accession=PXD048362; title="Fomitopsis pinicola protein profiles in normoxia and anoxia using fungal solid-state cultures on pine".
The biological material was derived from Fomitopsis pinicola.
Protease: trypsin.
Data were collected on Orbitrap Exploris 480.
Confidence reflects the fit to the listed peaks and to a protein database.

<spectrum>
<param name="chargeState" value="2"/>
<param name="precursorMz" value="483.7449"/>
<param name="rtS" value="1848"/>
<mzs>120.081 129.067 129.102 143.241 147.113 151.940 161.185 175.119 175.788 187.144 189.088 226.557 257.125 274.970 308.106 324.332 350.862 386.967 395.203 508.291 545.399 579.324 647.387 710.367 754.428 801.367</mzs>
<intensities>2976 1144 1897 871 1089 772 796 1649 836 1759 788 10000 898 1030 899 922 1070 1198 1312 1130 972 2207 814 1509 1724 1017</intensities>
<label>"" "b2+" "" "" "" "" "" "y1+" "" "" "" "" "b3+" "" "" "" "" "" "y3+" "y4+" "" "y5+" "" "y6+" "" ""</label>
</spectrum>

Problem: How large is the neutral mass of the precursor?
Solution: 965.475 Da, i.e. (m/z − 1.00728) × 2.

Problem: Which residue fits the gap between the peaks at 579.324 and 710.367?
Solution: The interval measures 131.043 and matches methionine (M), residue mass 131.040.

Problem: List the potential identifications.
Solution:
  GAQMALGYR 0.99